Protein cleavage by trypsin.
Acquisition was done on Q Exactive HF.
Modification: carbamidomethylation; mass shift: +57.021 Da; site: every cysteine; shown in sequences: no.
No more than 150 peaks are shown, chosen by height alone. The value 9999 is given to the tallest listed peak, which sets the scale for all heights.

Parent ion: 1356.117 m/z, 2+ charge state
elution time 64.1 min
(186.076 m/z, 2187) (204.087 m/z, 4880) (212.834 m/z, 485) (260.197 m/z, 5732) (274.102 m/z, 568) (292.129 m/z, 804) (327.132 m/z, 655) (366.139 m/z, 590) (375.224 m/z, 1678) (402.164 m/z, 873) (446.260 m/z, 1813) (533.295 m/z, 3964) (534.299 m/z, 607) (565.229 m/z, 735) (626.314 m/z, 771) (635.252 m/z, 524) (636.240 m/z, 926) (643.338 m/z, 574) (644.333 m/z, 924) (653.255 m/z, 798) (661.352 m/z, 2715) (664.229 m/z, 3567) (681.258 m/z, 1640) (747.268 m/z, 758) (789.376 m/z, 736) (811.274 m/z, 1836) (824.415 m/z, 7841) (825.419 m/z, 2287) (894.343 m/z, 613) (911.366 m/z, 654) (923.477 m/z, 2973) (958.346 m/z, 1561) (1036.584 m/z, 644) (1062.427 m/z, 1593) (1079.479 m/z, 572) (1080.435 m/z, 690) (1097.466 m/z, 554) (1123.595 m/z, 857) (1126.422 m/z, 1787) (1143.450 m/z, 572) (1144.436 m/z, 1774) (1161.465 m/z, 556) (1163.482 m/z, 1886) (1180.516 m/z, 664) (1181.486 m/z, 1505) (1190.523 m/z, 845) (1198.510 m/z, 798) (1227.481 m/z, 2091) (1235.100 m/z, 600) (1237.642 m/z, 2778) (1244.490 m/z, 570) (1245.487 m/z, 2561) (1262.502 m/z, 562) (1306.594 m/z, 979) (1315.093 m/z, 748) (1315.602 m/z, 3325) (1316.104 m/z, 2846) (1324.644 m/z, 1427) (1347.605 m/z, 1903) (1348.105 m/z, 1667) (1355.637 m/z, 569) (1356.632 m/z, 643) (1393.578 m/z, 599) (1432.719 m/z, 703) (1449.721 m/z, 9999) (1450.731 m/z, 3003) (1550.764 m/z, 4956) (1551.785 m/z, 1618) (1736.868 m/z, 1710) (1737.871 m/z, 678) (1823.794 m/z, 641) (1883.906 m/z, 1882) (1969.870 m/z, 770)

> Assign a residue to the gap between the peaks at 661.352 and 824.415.
The interval measures 163.063 and matches tyrosine (Y), residue mass 163.063.

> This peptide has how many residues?
25 residues long.

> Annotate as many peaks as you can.
* 260.20 = y2
* 375.22 = y3
* 446.26 = y4
* 533.30 = y5
* 661.35 = y6
* 824.42 = y7
* 923.48 = y8
* 1123.60 = y10
* 1237.64 = y11
* 1449.72 = y13
* 1550.76 = y14
* 1736.87 = y16
* 681.26 = b7
* 1161.47 = b11
* 1262.50 = b12
* 643.34 = y6-H2O
* 644.33 = y6-NH3
* 664.23 = b7-NH3
* 811.27 = b8-NH3
* 911.37 = b9-CH4SO
* 958.35 = b9-NH3
* 1097.47 = b11-CH4SO
* 1143.45 = b11-H2O
* 1144.44 = b11-NH3
* 1198.51 = b12-CH4SO
* 1244.49 = b12-H2O
* 1245.49 = b12-NH3
* 1347.61 = precursor-NH3^2
* 274.10 = internal SAD
* 292.13 = internal YQ
* 327.13 = internal PDN
* 402.16 = internal QSAD
* 626.31 = internal PDNSLV
* 534.30 = y5 M+1
* 825.42 = y7 M+1
* 1348.11 = precursor-NH3^2 M+1
* 1450.73 = y13 M+1
* 1737.87 = y16 M+1

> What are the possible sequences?
1) QDGGGEHM(+15.99)FSVTPDNSLVYQSADLK, 99%